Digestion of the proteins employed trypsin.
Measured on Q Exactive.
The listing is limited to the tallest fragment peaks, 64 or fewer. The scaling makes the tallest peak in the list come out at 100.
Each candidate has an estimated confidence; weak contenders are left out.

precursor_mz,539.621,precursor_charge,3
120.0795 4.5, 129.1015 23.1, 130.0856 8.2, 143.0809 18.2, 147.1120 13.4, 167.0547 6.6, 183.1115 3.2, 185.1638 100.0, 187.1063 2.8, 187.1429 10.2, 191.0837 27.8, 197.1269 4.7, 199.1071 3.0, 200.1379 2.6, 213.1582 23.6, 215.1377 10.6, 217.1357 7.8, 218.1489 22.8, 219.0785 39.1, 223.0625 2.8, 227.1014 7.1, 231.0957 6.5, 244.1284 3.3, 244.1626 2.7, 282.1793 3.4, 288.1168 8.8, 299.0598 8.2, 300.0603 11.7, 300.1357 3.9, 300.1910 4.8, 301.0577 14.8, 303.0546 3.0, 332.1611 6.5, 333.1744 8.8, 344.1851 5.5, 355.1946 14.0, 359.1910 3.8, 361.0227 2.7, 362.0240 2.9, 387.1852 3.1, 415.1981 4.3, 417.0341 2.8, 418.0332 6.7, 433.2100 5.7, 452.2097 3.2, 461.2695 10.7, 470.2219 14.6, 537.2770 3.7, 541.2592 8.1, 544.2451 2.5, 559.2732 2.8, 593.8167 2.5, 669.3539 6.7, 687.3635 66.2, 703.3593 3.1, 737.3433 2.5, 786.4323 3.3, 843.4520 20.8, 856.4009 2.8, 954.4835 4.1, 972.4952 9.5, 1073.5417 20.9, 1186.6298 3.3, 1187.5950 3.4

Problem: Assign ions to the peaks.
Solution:
147.1120	y1 +K
218.1489	y2 +A
333.1744	y3 +D
461.2695	y4 +K
687.3635	y6 +PE
344.1851	y6²⁺
786.4323	y7 +V
843.4520	y8 +G
972.4952	y9 +E
1073.5417	y10 +T
537.2770	y10²⁺
1186.6298	y11 +I
593.8167	y11²⁺
213.1582	b2 +LV
300.1910	b3 +S
129.1015	y1-H2O
130.0856	y1-NH3
200.1379	y2-H2O
669.3539	y6-H2O
954.4835	y9-H2O
282.1793	b3-H2O
185.1638	a2
187.1063	int(VS)
187.1429	int(IT-CO)
191.0837	int(SM-CO)
197.1269	int(VP)
199.1071	int(PE-CO)
215.1377	int(IT)
219.0785	int(SM)
227.1014	int(PE)
231.0957	int(TE)
244.1284	int(KD)
288.1168	int(TEG)
332.1611	int(SMI)
355.1946	int(PEK)
387.1852	int(TEGV)
433.2100	int(SMIT)
470.2219	int(PEKD)
541.2592	int(PEKDA)

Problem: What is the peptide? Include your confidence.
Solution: LVSMITEGVPEKDAK (confidence 0.99)

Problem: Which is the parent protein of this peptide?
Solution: ATP citrate lyase, alpha subunit (aclA, A0A0K2G940), residues 106 to 120.

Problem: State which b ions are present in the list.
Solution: b2 and b3.

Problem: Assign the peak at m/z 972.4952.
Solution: For m/z 972.4952, the assignment is y9: the last 9 residues (EGVPEKDAK), charge 1+.